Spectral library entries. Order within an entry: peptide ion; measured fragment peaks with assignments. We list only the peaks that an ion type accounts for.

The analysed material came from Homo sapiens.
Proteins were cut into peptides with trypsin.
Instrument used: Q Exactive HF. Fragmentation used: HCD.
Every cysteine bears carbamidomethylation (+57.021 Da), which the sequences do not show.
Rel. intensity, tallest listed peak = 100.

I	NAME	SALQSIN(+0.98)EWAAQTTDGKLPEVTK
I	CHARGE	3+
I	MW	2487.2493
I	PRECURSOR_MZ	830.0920
peak_mz|Relative|assignment
129.10|17|y1-H2O
131.08|20|a2
159.08|40|b2
159.09|20|imm(W)
244.16|27|a3
248.16|36|y2
272.16|39|b3
502.19|28|N(+0.98)EWA internal
573.33|86|y5
686.41|21|y6
694.38|21|y13++
729.90|18|y14++
822.93|42|y15++
871.52|24|y8
887.45|27|y16++
944.97|100|y17++
1001.52|30|y18++
1045.02|46|y19++
1045.53|65|y19++ isotope
1087.58|23|y10
1100.54|21|y20-NH3++
1188.63|44|y11
1387.74|34|y13
1458.78|18|y14
//
Confidence: almost certain, 99%